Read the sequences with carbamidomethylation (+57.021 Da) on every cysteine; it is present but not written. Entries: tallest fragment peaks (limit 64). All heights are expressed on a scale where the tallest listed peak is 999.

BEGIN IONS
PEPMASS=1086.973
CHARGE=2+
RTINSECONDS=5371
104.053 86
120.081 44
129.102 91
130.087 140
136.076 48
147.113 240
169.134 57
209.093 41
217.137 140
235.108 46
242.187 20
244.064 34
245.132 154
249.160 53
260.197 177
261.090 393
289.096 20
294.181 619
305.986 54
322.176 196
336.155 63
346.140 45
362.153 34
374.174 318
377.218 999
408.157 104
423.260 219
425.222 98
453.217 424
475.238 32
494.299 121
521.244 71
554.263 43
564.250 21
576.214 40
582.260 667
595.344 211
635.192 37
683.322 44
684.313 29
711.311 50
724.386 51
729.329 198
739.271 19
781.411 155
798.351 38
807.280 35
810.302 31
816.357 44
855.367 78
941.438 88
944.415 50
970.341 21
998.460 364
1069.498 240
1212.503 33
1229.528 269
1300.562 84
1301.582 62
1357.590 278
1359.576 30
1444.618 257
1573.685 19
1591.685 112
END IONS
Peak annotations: 582.26 = b5; 294.18 = a3; 453.22 = b4; 261.09 = internal ME; 998.46 = y9; 374.17 = internal LME; 1357.59 = y13; 1229.53 = y11; 1444.62 = y14; 147.11 = y1; 1069.50 = y10; 423.26 = y3; 595.34 = y5; 729.33 = b6; 322.18 = b3; 260.20 = y2; 781.41 = y7; 245.13 = internal LM; 130.09 = y1-17; 217.14 = internal LM-28; 494.30 = y4; 1591.69 = y15; 408.16 = internal MEF; 425.22 = a4; 129.10 = y1-18; 941.44 = y8; 104.05 = imm. M; 1300.56 = y12; 855.37 = b8-18; 521.24 = internal LMEF; 336.16 = internal TAY; 724.39 = y6; 944.42 = b9; 711.31 = b6-18; 136.08 = imm. Y; 235.11 = internal FS; 120.08 = imm. F; 816.36 = b7; 554.26 = a5; 209.09 = b2; 798.35 = b7-18; 1212.50 = y11-17; 564.25 = b5-18; 289.10 = internal GAC; 242.19 = y2-18; 1573.69 = y15-18
Rank 1: [-17.0265]-QPLMEFSGACAGCGETAYIK - firm
Mods: cyclisation to pyroglutamate on the N-terminus
Molecular formula: C93H141N23O31S3
Monoisotopic mass: 2171.9326 Da
Bonds covered: 18 of 19
Neutral mass: 2171.931 Da
Order not shown by the fragments: Q1-P2

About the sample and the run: Sample from Clostridioides difficile 630. Sample details: strain: 630; material: spores; extract: total spore proteins, urea 8 M. Protease used: trypsin. Instrument: Q Exactive HF; fragmentation: HCD.